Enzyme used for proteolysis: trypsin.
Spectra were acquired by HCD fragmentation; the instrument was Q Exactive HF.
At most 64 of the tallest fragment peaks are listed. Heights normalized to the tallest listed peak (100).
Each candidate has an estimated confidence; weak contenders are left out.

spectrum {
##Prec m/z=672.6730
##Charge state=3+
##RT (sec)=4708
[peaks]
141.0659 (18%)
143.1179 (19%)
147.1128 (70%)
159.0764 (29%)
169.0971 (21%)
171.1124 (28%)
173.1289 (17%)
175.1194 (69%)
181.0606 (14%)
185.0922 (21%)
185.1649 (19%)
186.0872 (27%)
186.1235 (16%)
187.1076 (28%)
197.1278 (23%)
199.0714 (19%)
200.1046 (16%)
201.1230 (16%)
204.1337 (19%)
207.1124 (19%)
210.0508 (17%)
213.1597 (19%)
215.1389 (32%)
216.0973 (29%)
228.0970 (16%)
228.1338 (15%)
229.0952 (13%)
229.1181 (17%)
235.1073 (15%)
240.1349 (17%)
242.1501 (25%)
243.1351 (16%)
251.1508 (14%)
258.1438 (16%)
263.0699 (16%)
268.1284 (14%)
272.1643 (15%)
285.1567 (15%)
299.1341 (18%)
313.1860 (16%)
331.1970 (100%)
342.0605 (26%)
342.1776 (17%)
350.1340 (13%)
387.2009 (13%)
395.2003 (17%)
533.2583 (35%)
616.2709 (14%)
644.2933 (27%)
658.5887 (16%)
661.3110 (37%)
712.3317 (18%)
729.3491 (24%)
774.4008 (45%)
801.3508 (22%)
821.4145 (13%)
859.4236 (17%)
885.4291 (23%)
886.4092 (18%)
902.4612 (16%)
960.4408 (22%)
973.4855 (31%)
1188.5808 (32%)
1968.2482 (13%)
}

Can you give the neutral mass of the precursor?
2014.997 Da = 3 × (m/z − 1.00728).

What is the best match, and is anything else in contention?
ASSAANNIVSQAQLQSDPSK, 99%

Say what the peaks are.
{"b2-H2O": 141.0659, "y1": 147.1128, "b2": 159.0764, "b3-H2O": 228.0970, "b4-H2O": 299.1341, "y3-H2O": 313.1860, "y3": 331.1970, "internal-NNI": 342.1776, "y5": 533.2583, "b7": 616.2709, "y6-NH3": 644.2933, "y6": 661.3110, "b8-NH3": 712.3317, "b8": 729.3491, "y7": 774.4008, "y8-NH3": 885.4291, "y8": 902.4612, "y9": 973.4855, "y11": 1188.5808}

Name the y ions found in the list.
y1, y3, y5, y6, y7, y8, y9 and y11.